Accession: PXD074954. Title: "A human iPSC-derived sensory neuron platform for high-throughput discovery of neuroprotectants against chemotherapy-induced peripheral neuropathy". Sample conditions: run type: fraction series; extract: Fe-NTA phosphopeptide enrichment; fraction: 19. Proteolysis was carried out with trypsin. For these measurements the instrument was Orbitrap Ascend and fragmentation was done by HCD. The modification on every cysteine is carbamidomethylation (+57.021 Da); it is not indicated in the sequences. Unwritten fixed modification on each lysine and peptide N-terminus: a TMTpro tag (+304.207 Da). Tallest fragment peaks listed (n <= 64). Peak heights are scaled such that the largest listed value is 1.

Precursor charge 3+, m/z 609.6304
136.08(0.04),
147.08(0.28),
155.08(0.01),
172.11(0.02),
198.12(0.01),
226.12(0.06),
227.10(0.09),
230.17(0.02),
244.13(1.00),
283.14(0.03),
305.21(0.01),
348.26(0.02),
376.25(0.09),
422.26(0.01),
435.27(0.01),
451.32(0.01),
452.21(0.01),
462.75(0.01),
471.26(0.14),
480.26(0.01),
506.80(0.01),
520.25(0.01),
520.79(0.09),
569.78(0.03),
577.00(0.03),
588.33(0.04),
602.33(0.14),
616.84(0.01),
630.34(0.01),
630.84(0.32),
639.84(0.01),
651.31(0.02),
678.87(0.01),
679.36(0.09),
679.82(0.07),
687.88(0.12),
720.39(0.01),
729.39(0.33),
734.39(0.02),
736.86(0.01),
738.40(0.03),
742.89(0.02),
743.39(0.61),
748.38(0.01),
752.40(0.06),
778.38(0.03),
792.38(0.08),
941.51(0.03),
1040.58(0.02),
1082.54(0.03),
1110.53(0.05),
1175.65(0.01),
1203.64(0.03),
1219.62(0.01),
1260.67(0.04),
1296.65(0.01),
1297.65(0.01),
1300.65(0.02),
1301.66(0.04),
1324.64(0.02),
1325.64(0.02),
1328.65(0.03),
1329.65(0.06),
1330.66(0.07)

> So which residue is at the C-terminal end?
Glutamine, i.e. Q.

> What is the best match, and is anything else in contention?
APS(+79.97)RQDVYGPQPQ
Probability: 99%
Next best: n/a

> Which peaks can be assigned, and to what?
147.08 is y1, 244.13 is y2, 376.25 is b1, 520.25 is b6++, 569.78 is b7++, 651.31 is b8++, 679.82 is b9++, 792.38 is b11++, 226.12 is y2-H2O, 227.10 is y2-NH3, 452.21 is y4-NH3, 941.51 is b6-H3PO4, 471.26 is b6-H3PO4++, 1040.58 is b7-H3PO4, 520.79 is b7-H3PO4++, 1203.64 is b8-H3PO4, 602.33 is b8-H3PO4++, 1260.67 is b9-H3PO4, 630.84 is b9-H3PO4++, 679.36 is b10-H3PO4++, 743.39 is b11-H3PO4++, 348.26 is a1, 155.08 is internal-GP, 283.14 is internal-GPQ, 136.08 is Imm-Y, 305.21 is tag ion